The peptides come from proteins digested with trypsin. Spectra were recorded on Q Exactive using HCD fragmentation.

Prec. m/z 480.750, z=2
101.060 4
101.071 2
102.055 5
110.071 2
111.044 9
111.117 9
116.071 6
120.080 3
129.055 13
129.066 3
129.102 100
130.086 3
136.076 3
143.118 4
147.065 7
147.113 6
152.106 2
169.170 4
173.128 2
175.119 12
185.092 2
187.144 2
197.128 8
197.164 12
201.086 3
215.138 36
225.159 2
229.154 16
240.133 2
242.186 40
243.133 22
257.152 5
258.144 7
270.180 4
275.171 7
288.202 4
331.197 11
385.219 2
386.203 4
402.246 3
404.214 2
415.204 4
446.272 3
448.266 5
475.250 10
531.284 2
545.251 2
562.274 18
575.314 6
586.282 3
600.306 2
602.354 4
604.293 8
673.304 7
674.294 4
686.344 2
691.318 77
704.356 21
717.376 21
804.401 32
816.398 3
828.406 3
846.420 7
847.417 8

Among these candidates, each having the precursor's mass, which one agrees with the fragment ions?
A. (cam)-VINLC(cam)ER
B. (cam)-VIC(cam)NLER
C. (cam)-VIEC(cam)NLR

C
b and y ions matched to peaks: 4 for A, 5 for B and 7 for C.

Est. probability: 90%
Ion assignments: 175.12 = y1, 288.20 = y2, 402.25 = y3, 562.27 = y4, 691.32 = y5, 804.40 = y6, 270.18 = b2, 385.22 = y3-17, 545.25 = y4-17, 674.29 = y5-17, 129.10 = a1, 242.19 = a2, 215.14 = int. IE-28, 243.13 = int. IE, 102.06 = imm. E